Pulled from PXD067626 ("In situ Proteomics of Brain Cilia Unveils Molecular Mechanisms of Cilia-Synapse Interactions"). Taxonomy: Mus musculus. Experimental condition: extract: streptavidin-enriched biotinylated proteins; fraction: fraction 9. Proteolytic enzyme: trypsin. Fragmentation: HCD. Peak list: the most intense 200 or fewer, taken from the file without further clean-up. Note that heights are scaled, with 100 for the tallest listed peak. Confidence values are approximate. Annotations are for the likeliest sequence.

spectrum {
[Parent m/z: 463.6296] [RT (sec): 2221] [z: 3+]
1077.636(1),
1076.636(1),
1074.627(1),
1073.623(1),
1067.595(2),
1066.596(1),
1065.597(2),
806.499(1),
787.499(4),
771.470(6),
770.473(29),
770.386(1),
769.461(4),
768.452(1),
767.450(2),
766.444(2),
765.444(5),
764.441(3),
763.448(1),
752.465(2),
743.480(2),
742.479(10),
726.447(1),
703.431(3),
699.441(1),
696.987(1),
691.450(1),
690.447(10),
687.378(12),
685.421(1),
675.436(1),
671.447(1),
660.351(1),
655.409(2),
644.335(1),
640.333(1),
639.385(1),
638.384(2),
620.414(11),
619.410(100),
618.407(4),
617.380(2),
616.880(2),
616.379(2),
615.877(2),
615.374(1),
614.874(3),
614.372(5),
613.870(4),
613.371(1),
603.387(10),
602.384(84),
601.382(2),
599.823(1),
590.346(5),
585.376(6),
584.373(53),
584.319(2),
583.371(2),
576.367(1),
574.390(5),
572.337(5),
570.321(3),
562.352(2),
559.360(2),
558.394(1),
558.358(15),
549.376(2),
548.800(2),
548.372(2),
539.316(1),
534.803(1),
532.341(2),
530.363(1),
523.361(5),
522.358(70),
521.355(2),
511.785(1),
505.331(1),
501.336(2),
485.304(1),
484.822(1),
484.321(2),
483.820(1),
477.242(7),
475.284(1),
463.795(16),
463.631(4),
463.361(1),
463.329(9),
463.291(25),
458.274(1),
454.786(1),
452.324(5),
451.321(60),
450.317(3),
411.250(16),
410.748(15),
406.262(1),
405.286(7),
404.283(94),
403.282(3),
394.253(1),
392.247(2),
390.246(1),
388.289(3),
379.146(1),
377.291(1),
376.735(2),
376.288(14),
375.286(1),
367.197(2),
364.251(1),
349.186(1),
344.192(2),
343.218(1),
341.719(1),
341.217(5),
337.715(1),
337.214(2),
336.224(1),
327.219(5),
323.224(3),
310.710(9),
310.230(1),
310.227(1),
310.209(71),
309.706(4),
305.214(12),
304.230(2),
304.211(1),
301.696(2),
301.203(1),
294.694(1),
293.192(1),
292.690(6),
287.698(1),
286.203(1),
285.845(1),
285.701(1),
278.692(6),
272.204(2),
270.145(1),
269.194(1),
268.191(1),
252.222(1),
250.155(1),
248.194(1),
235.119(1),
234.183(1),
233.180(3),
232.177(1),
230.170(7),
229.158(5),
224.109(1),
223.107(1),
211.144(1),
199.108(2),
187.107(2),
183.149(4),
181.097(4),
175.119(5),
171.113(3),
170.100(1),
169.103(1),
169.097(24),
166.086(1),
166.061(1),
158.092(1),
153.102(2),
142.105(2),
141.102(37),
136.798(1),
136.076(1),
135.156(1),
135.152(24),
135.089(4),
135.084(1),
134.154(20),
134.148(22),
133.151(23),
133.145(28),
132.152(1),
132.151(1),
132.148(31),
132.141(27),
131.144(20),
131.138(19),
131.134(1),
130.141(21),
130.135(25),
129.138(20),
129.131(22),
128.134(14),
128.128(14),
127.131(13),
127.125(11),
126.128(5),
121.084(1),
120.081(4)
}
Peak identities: y1 +K(+304.21) 451.321, y2 +A 522.358, y3 +P 619.410, y3++ 310.209, y4 +A 690.447, y5 +P 787.499, y5++ 394.253, b1 +(+304.21)-V 404.283, b2 +P 501.336, b3 +T 602.384, b4 +P 699.441, b5 +A 770.473, y2-NH3 505.331, y3-NH3++ 301.696, y4-NH3++ 337.214, b3-H2O 584.373, b5-H2O 752.465, a1 376.288, a3 574.390, a5 742.479, parent+++ 463.631, internal PA-CO 141.102, internal PA 169.097, internal PT-CO 171.113, internal PT-H2O 181.097, internal PT 199.108, internal TPA 270.145, internal PTPA 367.197, intact tag 305.214, reporter ion 126.128, reporter ion 127.125, reporter ion 127.131, reporter ion 128.128, reporter ion 128.134, reporter ion 129.131, reporter ion 129.138, reporter ion 130.135, reporter ion 130.141, reporter ion 131.134, reporter ion 131.138, reporter ion 131.144, reporter ion 132.141, reporter ion 132.148, reporter ion 132.151, reporter ion 132.152, reporter ion 133.145, reporter ion 133.151, reporter ion 134.148, reporter ion 134.154, reporter ion 135.152, reporter ion 135.156, internal PA-CO iso1 142.105, internal PA iso1 170.100, y3++ iso1 310.710, y4-NH3++ iso1 337.715, a1 iso1 377.291, b1 iso1 405.286, y1 iso1 452.324, y2 iso1 523.361, b3-H2O iso1 585.376, b3 iso1 603.387, y3 iso1 620.414, y4 iso1 691.450, a5 iso1 743.480, b5 iso1 771.470
Interpretation: (+304.21)-VPTPAPAK(+304.21) - 99%
Formula: C52[13C]14H111N11[15N]4O16; Theoretical neutral mass: 1387.8684 Da; Precursor error: -1.1 ppm; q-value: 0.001; Protein match: Phospholipid phosphatase-related protein type 3 (Plppr3, Q7TPB0); Residues: 291-298; Residues whose order the peaks leave open: none